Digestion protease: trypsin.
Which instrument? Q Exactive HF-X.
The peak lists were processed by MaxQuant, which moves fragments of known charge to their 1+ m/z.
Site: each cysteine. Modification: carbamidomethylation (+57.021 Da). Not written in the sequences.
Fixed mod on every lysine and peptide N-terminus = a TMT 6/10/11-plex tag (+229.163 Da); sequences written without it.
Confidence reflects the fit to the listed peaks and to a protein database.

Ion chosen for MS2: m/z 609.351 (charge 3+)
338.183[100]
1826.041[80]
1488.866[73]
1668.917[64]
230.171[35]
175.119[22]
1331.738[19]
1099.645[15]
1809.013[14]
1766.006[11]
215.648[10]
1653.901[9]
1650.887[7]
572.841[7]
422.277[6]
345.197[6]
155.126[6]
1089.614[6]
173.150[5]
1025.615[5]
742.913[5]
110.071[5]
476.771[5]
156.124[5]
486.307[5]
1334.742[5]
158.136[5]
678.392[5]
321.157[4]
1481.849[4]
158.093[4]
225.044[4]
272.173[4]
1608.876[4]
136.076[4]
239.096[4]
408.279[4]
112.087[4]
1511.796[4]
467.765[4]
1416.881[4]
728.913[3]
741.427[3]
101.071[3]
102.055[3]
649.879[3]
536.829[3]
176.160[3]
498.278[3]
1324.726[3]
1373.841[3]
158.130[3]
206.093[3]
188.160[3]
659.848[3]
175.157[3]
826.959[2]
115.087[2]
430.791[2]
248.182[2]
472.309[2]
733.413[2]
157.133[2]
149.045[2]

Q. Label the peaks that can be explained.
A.
175.119 → y1
338.183 → y2
498.278 → y6(2+)
1481.849 → y8
741.427 → y8(2+)
345.197 → b1
1373.841 → b6
1488.866 → b7
158.093 → y1-NH3
321.157 → y2-NH3
1826.041 → prec
101.071 → immonium Q
102.055 → immonium E
112.087 → immonium R-NH3
136.076 → immonium Y
230.171 → intact tag

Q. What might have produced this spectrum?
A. DKEGKQDYR
Confidence: almost certain

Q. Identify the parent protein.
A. Glutamyl-tRNA(Gln) amidotransferase subunit B, mitochondrial (GATB, O75879), residues 328 to 336.

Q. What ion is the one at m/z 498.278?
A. Ion: y6(2+). m/z: 498.278. Corresponds to the last 6 residues (GKQDYR), charge 2+.

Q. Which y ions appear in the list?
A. y1, y2, y6 and y8.